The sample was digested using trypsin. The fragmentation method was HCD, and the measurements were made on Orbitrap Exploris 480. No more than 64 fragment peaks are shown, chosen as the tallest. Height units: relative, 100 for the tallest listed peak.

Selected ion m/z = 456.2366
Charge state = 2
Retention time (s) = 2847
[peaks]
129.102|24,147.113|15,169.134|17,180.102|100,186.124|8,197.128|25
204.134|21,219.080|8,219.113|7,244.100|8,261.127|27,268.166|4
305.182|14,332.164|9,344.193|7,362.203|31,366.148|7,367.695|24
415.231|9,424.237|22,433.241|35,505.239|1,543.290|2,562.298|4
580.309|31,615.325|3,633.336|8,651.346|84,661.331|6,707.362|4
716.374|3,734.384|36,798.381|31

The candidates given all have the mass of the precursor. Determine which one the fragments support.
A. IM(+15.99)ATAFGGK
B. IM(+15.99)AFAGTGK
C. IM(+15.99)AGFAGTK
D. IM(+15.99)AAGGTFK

B
The b and y ion matches total 7 for A, 10 for B, 7 for C and 6 for D.

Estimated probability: 99%
Marked peaks:
129.102 → y1-H2O+
147.113 → y1+
186.124 → y2-H2O+
197.128 → b2-CH4SO+
204.134 → y2+
219.080 → internal-M(+15.99)A
219.113 → internal-AF
261.127 → b2+
268.166 → b3-CH4SO+
305.182 → y3+
332.164 → b3+
344.193 → y4-H2O+
362.203 → y4+
366.148 → internal-M(+15.99)AF
415.231 → y5-H2O+
424.237 → p-CH4SO++
433.241 → y5+
543.290 → b6-CH4SO+
562.298 → y6-H2O+
580.309 → y6+
633.336 → y7-H2O+
651.346 → y7+
734.384 → y8-CH4SO+
798.381 → y8+